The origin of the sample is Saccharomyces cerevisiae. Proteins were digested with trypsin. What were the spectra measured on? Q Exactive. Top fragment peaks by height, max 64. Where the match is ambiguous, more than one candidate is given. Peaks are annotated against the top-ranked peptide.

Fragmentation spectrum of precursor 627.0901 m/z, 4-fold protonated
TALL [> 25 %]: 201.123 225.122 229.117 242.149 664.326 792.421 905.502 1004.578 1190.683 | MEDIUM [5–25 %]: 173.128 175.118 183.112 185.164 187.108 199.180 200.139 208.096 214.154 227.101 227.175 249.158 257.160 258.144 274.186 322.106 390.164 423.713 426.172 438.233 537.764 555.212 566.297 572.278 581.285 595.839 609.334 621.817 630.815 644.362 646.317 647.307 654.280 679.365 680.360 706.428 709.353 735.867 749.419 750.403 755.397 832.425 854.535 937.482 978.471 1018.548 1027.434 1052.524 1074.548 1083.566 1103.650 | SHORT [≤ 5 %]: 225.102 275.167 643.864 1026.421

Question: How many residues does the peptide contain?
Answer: Peptide length = 22 residues.

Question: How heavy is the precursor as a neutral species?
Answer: With 1.00728 as the proton mass, (m/z − 1.00728) × 4 = 2504.331 Da.

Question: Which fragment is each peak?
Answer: 242.149 b2, 664.326 y5, 792.421 y6, 1004.578 y8, 225.122 b2-NH3, 905.502 y7, 201.123 int(VE-CO), 229.117 int(VE), 1190.683 y10, 227.101 int(PE), 438.233 y3, 755.397 y20+++, 1103.650 y9, 1018.548 y18++, 646.317 y5-H2O, 749.419 y13++, 679.365 y18+++, 257.160 y2-H2O, 595.839 y10++, 647.307 y5-NH3, 258.144 y2-NH3, 1074.548 y19-NH3++, 426.172 int(SSNH), 390.164 int(PEY), 187.108 int(SV), 214.154 a2, 275.167 y2

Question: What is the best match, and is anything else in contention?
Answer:
1) LQVESSNHIGIHSVVIKPEYQK | 99%

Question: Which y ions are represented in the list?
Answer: y2, y3, y5, y6, y7, y8, y9, y10, y13, y18 and y20.

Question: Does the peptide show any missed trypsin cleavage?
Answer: No.

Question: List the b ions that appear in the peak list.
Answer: b2.